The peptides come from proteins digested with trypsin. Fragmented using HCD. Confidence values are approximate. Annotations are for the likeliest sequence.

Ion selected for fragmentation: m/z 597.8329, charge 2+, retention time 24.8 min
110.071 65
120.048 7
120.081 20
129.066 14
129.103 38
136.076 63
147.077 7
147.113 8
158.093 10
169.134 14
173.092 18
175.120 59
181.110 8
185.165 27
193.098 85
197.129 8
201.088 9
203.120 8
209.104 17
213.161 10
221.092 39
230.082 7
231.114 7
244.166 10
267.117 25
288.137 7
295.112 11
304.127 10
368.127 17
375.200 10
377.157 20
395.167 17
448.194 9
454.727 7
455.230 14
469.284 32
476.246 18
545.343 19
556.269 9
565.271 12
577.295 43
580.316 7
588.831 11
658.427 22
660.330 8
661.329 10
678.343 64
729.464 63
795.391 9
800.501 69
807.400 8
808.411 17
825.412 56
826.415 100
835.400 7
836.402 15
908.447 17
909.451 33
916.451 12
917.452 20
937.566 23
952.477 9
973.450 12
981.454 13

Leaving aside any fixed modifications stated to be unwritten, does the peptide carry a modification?
No, nothing to report.

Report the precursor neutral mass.
1193.651 Da, calculated as (m/z − 1.00728) × 2.

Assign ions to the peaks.
Imm-H (110.07); y1-NH3 (158.09); y1 (175.12); b3-H2O (377.16); b3 (395.17); b4-H2O (448.19); y9^2 (469.28); y5 (545.34); precursor-H2O^2 (588.83); y6 (658.43); y7 (729.46); y8 (800.50); y9 (937.57)

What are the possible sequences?
EQHAAISALVR
Conf.: very strong, 99%
Other candidates: none in contention
Another precursor seems to contribute: GYM(+15.99)FTTTAER [z=2] - b2 (221.09); b3 (368.13); y3 (375.20); y4 (476.25); y5 (577.30); y6 (678.34); y7 (825.41)